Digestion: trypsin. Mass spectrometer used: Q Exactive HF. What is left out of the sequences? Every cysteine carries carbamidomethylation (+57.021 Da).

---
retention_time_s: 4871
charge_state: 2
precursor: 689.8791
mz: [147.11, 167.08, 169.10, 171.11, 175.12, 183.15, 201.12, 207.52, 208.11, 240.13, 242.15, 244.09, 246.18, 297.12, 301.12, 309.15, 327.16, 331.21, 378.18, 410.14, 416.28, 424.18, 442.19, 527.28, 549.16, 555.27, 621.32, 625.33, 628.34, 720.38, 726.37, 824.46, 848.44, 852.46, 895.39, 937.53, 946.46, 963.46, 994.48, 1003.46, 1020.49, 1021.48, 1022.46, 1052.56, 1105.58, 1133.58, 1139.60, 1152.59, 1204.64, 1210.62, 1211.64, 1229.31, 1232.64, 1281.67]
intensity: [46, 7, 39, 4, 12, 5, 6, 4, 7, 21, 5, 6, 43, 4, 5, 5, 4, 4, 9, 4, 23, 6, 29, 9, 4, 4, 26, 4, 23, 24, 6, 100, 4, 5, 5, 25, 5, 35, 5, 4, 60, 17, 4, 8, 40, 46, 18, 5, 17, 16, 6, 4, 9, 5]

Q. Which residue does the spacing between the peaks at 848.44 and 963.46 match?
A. The gap amounts to 115.02; the matching residue is aspartate (D) at residue mass 115.03.

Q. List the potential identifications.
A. RFSMVVQDGIVK
Confidence: 99%
Other contenders: -

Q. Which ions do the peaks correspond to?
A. 147.11 y1 | 171.11 int. GI | 244.09 int. QD | 246.18 y2 | 301.12 int. QDG | 416.28 y4 | 621.32 b5 | 720.38 b6 | 848.44 b7 | 963.46 b8 | 1003.46 b9-NH3 | 1020.49 b9 | 1105.58 a10 | 1133.58 b10 | 1204.64 y11-H2O | 1232.64 b11

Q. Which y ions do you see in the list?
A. y1, y2 and y4.

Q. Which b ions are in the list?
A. b5, b6, b7, b8, b9, b10 and b11.

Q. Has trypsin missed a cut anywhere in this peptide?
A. 1 left uncut: after R1.